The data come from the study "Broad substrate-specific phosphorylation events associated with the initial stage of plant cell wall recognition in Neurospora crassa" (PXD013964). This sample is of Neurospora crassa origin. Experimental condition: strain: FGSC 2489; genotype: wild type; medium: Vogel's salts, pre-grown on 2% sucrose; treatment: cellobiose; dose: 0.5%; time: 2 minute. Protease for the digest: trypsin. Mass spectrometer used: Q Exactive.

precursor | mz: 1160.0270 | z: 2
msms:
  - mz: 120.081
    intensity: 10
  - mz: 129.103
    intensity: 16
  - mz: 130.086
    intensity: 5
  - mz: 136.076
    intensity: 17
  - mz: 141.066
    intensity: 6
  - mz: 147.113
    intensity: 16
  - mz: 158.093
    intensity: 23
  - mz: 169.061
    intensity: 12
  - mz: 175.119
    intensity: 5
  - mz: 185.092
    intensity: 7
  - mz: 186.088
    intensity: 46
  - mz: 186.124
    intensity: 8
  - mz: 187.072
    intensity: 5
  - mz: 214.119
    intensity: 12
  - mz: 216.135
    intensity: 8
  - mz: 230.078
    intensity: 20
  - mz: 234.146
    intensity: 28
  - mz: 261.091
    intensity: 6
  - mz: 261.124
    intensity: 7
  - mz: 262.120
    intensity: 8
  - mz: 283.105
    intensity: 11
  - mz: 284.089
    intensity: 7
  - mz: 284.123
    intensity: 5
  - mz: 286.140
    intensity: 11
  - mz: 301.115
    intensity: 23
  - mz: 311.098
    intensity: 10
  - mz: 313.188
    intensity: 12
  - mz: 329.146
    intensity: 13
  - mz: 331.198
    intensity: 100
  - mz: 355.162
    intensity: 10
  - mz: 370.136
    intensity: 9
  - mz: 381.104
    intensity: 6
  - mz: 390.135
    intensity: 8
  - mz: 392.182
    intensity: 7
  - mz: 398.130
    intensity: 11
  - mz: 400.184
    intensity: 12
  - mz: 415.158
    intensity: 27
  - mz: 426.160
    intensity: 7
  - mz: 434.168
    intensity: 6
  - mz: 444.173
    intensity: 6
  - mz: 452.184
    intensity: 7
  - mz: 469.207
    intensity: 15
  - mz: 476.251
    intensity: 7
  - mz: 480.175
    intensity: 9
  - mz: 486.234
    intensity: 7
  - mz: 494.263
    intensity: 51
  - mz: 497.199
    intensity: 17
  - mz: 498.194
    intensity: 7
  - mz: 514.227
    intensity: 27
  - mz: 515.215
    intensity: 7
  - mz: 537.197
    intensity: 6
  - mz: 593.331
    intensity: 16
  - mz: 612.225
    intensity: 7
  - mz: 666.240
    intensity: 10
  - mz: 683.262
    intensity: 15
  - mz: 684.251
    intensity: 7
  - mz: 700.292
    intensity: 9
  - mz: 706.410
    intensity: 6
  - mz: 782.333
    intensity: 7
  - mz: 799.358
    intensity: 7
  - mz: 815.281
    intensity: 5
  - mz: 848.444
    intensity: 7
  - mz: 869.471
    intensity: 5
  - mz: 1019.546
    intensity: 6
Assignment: NADNVDAVMEEFDYIVYPSK (firm)
Formula: C103H151N23O36S
Order not fixed by the main ion series: N1-A2, D6-A7, M9-D13
Fragment annotation: 120.081 Imm-F; 129.103 y1-H2O; 130.086 y1-NH3; 136.076 Imm-Y; 147.113 y1; 158.093 a2; 169.061 b2-NH3; 185.092 internal-PS; 186.088 b2; 186.124 internal-NV-CO; 187.072 internal-AD; 214.119 internal-NV; 216.135 y2-H2O; 230.078 internal-DN; 234.146 y2; 261.091 internal-ME; 261.124 internal-YP; 283.105 b3-H2O; 284.089 b3-NH3; 286.140 internal-VDA; 301.115 b3; 313.188 y3-H2O; 329.146 internal-DNV; 331.198 y3; 390.135 internal-MEE; 392.182 internal-DYI; 398.130 b4-NH3; 400.184 internal-ADNV; 415.158 b4; 444.173 internal-DNVD; 476.251 y4-H2O; 486.234 a5; 494.263 y4; 497.199 b5-NH3; 514.227 b5; 593.331 y5; 612.225 b6-NH3; 683.262 b7-NH3; 700.292 b7; 706.410 y6; 782.333 b8-NH3; 799.358 b8; 869.471 y7